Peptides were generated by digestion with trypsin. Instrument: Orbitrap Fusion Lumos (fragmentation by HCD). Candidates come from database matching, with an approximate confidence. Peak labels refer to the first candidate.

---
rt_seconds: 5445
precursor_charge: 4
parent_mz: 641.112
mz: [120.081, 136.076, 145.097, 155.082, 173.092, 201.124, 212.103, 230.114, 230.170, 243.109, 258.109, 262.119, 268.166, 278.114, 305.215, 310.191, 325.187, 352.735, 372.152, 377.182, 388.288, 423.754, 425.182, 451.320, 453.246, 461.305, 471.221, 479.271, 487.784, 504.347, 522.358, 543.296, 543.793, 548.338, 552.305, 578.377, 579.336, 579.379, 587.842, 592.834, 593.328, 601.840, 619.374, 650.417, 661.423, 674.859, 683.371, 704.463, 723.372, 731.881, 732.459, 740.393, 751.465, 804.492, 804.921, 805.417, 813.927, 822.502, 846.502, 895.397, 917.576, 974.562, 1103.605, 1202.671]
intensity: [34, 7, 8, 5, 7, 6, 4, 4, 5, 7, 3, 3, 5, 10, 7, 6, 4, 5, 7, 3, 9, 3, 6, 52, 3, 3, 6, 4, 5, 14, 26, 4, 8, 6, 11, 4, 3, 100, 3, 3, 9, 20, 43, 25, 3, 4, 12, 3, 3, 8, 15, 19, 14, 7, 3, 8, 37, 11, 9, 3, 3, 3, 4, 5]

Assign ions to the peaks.
y1+ +K[TMTpro] (451.320); y2+ +A (522.358); y3+ +G (579.379); y4+ +A (650.417); y5+ +T (751.465); y6+ +A (822.502); b2+ +AK[TMTpro] (504.347); b3+ +D (619.374); b3++ (310.191); b4+ +I (732.459); b5+ +N (846.502); b5++ (423.754); b6+ +Q (974.562); b6++ (487.784); b7+ +E (1103.605); b7++ (552.305); b8+ +V (1202.671); b8++ (601.840); b9++ +Y (683.371); b10++ +N (740.393); b11++ +F (813.927); y6-H2O+ (804.492); y7-H2O+ (917.576); b6-NH3++ (479.271); b7-H2O++ (543.296); b7-NH3++ (543.793); b8-H2O++ (592.834); b8-NH3++ (593.328); b9-NH3++ (674.859); b10-NH3++ (731.881); b11-H2O++ (804.921); b11-NH3++ (805.417); a4+ (704.463); internal AT-CO (145.097); internal AT-H2O (155.082); internal AT (173.092); internal TAG-H2O (212.103); internal TAG (230.114); internal NQ (243.109); internal QE (258.109); internal NF (262.119); internal YN (278.114); internal NQE (372.152); internal VYN (377.182); internal YNF (425.182); internal DINQ (471.221); internal K[TMTpro]D (548.338); internal K[TMTpro]DI (661.423); imm(F) (120.081); imm(Y) (136.076); cleaved tag (305.215)

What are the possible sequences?
AK[TMTpro]DINQEVYNFLATAGAK[TMTpro] (99%)